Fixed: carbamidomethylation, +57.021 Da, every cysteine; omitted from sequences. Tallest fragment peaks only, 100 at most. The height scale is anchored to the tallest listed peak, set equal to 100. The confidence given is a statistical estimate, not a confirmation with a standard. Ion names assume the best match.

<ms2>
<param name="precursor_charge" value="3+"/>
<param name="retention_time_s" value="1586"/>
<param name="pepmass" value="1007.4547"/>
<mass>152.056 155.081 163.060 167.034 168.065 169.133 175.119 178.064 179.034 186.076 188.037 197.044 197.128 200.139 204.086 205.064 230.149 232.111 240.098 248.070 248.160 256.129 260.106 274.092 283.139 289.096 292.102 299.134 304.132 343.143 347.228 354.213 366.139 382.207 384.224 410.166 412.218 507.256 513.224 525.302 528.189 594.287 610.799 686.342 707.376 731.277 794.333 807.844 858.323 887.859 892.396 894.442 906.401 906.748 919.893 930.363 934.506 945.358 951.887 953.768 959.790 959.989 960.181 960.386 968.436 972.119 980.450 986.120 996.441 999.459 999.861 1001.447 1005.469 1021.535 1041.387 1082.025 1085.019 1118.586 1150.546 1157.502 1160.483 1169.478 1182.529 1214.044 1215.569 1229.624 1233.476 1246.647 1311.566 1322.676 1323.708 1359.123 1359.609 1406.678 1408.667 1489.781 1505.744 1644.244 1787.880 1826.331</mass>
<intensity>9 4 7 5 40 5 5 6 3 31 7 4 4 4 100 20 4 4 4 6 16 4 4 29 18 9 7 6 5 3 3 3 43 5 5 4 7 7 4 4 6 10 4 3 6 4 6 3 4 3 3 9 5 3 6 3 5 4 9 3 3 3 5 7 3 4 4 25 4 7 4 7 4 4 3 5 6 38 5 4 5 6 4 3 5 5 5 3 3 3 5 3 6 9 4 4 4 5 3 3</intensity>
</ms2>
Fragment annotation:
m/z 205.064: b2
m/z 230.149: y2-H2O
m/z 248.160: y2
m/z 283.139: int. PGQ
m/z 299.134: int. PSGG
m/z 304.132: b3
m/z 347.228: y3
m/z 382.207: int. PGQV
m/z 412.218: int. PSGGI
m/z 507.256: y4
m/z 513.224: int. HSCK
m/z 525.302: int. PSGGIL
m/z 594.287: y5
m/z 707.376: y6
m/z 807.844: b14++
m/z 858.323: b7
m/z 887.859: b15++
m/z 894.442: y17++
m/z 934.506: y9
m/z 945.358: b8
m/z 951.887: b16++
m/z 986.120: p-CH4SO+++
m/z 1001.447: p-H2O+++
m/z 1021.535: y10
m/z 1041.387: b9-CH4SO
m/z 1082.025: y20++
m/z 1118.586: y11
m/z 1150.546: y21++
m/z 1157.502: b21++
m/z 1169.478: b10-CH4SO
m/z 1214.044: b22++
m/z 1229.624: y12-NH3
m/z 1233.476: b10
m/z 1246.647: y12
m/z 1359.123: y24++
m/z 1406.678: y13
m/z 1408.667: y25++
m/z 1505.744: y14
m/z 1787.880: y17
Suggested sequence: GM[+15.9949]VCQEHSCKPGQVCQPSGGILSCVTK (0.99)
Modifications: oxidation on M2 | Elemental formula: C121H202N38O42S5 | Error: -0.7 ppm | Explained intensity: 36% | Cleavages seen: 17 of 26 | Neutral mass: 3019.342 Da | Residues whose order the peaks leave open: G1-M2, C4-E6, C9-K10, P11-Q13, G19-I21, T26-K27

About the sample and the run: Proteins were cut into peptides with trypsin. Peptides were fragmented with HCD.